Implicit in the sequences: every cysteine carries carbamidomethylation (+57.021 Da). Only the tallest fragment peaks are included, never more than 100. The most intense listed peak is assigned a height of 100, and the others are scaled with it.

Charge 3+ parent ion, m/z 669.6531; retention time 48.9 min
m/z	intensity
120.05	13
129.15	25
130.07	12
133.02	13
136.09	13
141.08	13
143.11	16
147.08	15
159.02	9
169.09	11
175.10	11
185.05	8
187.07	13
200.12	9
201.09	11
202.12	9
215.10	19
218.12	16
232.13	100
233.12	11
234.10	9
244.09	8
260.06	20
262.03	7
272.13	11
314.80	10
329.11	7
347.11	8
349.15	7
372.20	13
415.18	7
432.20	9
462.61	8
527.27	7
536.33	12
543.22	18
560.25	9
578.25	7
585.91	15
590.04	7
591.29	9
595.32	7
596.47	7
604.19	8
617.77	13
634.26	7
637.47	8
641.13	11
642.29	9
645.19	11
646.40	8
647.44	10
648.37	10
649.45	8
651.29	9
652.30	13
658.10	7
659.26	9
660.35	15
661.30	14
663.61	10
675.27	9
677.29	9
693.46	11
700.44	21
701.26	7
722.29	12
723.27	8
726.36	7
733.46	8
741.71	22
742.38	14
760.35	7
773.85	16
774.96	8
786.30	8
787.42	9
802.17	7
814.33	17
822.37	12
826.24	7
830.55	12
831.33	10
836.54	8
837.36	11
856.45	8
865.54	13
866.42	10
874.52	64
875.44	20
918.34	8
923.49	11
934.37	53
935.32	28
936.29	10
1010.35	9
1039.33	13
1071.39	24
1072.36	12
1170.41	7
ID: CVSNFTQVHPDYGNGIAK
Match probability: 0.99
PTMs: only the fixed ones | Error: +2.9 ppm | Intensity explained: 40% | Cleavages seen: 9 of 17 | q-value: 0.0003 | Source protein: Catalase (A0A913WTG8) | Organism: Exaiptasia diaphana | Observed mass: 2005.937 Da | Order not shown by the fragments: C1-V2, T6-V8, P10-D11, Y12-I16
Peak assignments: y1 at 147.08, y2 at 218.12, y7 at 722.29, y9 at 934.37, y10 at 1071.39, y10 2+ at 536.33, y13 2+ at 700.44, y14 2+ at 773.85, y16 2+ at 874.52, b2 at 260.06, b3 at 347.11, y2-H2O at 200.12, y2-NH3 at 201.09, y10-H2O 2+ at 527.27, b3-H2O at 329.11, b8-H2O at 918.34, b11-H2O 2+ at 634.26, a1 at 133.02, a2 at 232.13, y11 2+ or b10 2+ at 585.91, y8 or b7 at 837.36, imm. F at 120.05, imm. Y at 136.09, y9 13C at 935.32, y10 13C at 1072.36

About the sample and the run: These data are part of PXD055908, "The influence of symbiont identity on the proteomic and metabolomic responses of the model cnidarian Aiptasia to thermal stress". The sample originates from Exaiptasia diaphana. Protease used: trypsin. The instrument was Orbitrap Fusion Lumos, and the fragmentation method was HCD. Fragment tolerance: 0.5 m/z.